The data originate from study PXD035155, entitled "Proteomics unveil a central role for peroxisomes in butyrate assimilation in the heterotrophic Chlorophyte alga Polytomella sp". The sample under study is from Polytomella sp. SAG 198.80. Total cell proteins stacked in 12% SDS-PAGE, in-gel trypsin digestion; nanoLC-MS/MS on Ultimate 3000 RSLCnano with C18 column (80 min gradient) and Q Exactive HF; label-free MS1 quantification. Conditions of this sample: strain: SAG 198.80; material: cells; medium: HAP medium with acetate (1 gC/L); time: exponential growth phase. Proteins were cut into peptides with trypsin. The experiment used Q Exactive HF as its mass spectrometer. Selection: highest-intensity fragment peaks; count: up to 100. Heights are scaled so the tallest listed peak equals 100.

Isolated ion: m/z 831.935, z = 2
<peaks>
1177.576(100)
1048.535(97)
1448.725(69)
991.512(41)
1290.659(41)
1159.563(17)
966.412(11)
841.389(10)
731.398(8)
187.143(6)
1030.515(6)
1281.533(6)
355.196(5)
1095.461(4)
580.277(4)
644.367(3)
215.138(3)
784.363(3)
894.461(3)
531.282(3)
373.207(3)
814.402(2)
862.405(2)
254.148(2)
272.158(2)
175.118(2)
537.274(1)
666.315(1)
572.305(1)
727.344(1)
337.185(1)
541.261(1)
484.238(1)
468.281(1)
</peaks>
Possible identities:
  TIGTIEGPYSLNLER 0.99
Theoretical neutral mass: 1661.8625 Da; Explained intensity: 89%; Cleavages seen: 11 of 14; From protein: Large ribosomal subunit protein bL21m (PPAR00522_LOCUS7026, A0A7S0USA9); Protein positions: 154-168; Measured neutral mass: 1661.855 Da
Peak identities:
175.118,y1
531.282,y4
644.367,y5
731.398,y6
894.461,y7
991.512,y8
1048.535,y9
1177.576,y10
1290.659,y11
1448.725,y13
215.138,b2
272.158,b3
373.207,b4
1030.515,y9-H2O
1159.563,y10-H2O
254.148,b3-H2O
355.196,b4-H2O
468.281,b5-H2O
187.143,a2